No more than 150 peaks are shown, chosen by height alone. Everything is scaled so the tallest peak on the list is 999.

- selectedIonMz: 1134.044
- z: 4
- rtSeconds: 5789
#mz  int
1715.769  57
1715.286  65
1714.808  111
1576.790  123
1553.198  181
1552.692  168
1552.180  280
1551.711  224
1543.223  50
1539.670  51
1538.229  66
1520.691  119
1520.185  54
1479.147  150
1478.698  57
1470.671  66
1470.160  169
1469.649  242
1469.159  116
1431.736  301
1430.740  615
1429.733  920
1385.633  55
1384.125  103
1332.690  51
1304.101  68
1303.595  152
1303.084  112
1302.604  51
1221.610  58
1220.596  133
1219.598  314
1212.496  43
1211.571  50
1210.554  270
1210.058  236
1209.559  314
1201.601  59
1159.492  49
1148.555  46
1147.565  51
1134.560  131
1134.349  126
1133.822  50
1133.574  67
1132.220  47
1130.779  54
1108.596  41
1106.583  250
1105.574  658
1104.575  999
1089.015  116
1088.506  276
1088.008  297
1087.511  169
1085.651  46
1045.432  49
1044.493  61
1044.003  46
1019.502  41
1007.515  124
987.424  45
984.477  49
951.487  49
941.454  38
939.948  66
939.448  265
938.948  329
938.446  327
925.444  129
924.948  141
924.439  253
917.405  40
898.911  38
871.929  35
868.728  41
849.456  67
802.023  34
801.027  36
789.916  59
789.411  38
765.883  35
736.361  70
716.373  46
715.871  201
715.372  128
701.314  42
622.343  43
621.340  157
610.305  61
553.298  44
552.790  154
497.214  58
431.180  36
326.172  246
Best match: QRNDVFYLQPERSC[Carbamidomethyl]VPNSPMWYSTFPIDPGTLDTMLTR as its M+1 isotope, probability 0.80
Measured neutral mass: 4532.147 Da (M+1 peak)
Fragment assignments: 326.17 = int PID, 497.21 = b_4-NH3, 552.79 = y_10 2+, 610.31 = y_11 2+, 621.34 = y_5, 622.34 = y_5 iso1, 715.37 = y_13 2+, 715.87 = y_13 2+ iso1, 716.37 = y_13 2+ iso2, 736.36 = y_6, 849.46 = y_7, 938.45 = b_15-NH3 2+, 938.95 = b_15-NH3 2+ iso1, 939.45 = b_15-NH3 2+ iso2, 939.95 = b_15-NH3 2+ iso3, 1007.52 = y_9, 1019.50 = b_8-NH3, 1044.00 = b_17-NH3 2+, 1087.51 = b_18-NH3 2+, 1088.01 = b_18-NH3 2+ iso1, 1088.51 = b_18-NH3 2+ iso2, 1089.02 = b_18-NH3 2+ iso3, 1104.58 = y_10, 1105.57 = y_10 iso1, 1106.58 = y_10 iso2, 1147.57 = b_9-NH3, 1201.60 = y_11-H2O, 1219.60 = y_11, 1220.60 = y_11 iso1, 1221.61 = y_11 iso2, 1303.08 = b_21 2+, 1303.60 = b_21 2+ iso1, 1304.10 = b_21 2+ iso2, 1332.69 = y_12, 1429.73 = y_13, 1430.74 = y_13 iso1, 1431.74 = y_13 iso2, 1469.65 = b_24-H2O 2+, 1470.16 = b_24-H2O 2+ iso1, 1470.67 = b_24-H2O 2+ iso2, 1478.70 = b_24 2+, 1543.22 = b_25-H2O 2+, 1576.79 = y_14, 1714.81 = b_28 2+

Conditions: Source organism: Homo sapiens. The sample: strain: U2OS; treatment: untreated; time: 0 h; extract: His10-SUMO-2 conjugate purification (denaturing). Digestion protease: trypsin. Fragmentation was carried out by HCD.